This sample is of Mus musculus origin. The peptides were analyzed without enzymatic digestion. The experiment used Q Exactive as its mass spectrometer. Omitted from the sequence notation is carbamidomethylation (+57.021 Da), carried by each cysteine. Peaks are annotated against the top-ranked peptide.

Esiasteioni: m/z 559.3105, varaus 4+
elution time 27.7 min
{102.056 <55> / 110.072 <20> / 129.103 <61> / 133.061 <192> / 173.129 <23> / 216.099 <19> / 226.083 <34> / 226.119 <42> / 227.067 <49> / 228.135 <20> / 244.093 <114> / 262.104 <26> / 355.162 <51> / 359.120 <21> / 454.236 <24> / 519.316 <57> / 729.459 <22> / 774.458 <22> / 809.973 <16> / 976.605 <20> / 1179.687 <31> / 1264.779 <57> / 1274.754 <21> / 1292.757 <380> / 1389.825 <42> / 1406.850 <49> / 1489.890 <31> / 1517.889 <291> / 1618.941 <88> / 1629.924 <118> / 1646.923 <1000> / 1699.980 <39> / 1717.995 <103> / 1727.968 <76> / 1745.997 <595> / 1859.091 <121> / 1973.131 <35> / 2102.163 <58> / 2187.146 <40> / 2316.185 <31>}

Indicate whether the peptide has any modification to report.
No, none to report.

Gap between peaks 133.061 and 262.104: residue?
The residue matching the gap of 129.043 is glutamate (E), residue mass 129.043.

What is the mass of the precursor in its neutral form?
By the relation M = (m/z − 1.00728) × 4, M is 2233.213 Da.

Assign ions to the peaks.
y_1+ +N (133.06), y_2+ +E (262.10), b_4+ (519.32), b_6+ +PI (729.46), b_10+ (1179.69), b_12+ +LP (1389.83), b_13+ +Q (1517.89), b_14+ +E (1646.92), b_15+ +V (1746.00), b_16+ +L (1859.09), b_17+ +N (1973.13), b_18+ +E (2102.16), y_2-H2O+ (244.09), y_3-NH3+ (359.12), b_8-H2O+ (976.61), b_11-H2O+ (1274.75), b_15-H2O+ (1727.97), a_13+ (1489.89), a_14+ (1618.94), a_15+ (1718.00), internal PQ (226.12), internal LN (228.14), internal PQE (355.16), immonium E (102.06), immonium H (110.07)

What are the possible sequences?
RPKHPIKHQGLPQEVLNEN
Confidence: almost certain
Next best: none close